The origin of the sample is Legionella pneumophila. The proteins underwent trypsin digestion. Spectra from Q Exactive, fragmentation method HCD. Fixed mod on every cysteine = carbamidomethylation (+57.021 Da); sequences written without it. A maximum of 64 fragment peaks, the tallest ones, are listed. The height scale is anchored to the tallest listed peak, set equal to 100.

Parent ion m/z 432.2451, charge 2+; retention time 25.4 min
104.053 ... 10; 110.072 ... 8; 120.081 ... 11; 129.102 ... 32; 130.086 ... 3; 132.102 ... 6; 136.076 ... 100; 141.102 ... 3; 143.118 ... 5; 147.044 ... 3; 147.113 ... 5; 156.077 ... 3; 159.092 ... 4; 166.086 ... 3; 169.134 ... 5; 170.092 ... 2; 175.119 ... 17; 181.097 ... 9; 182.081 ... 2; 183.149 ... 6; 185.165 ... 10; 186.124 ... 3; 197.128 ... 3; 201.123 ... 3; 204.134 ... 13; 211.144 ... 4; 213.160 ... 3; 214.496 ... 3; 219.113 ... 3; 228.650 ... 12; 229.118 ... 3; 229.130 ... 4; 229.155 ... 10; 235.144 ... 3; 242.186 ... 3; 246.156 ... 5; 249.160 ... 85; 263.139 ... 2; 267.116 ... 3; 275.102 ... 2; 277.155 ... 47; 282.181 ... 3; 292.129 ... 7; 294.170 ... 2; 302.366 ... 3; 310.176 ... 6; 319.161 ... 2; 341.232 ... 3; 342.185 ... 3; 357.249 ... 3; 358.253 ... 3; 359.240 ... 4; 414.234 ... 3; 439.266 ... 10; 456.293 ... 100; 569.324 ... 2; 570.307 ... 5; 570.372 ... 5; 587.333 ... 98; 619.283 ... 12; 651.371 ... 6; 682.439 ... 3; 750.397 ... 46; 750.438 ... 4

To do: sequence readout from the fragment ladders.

For precursor m/z 432.2451 and charge 2+: neutral mass 862.476 Da.

Beginning at water plus a proton (19.018), read the y ions from the C-terminus:
y1 175.119: +156.101 = R
y2 246.156: +71.037 = A
y3 359.240: +113.084 = L/I
y4 456.293: +97.053 = P
y5 587.333: +131.040 = M
y6 750.397: +163.064 = Y
Subtracting the last y ion from MH+: 113.09 = L/I

The matched sequence, IYMPIAR, has a theoretical mass of 862.473 Da. Note that the steps do not separate L from I.

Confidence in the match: 99%
Fragment annotation: 104.053 = imm M, 136.076 = imm Y, 175.119 = y1, 183.149 = internal PI-CO, 211.144 = internal PI, 228.650 = y4²⁺, 229.130 = y2-NH3, 246.156 = y2, 249.160 = a2, 277.155 = b2, 282.181 = internal PIA, 294.170 = y5²⁺, 341.232 = y3-H2O, 342.185 = internal MPI, 359.240 = y3, 439.266 = y4-NH3, 456.293 = y4, 570.307 = y5-NH3, 587.333 = y5, 750.397 = y6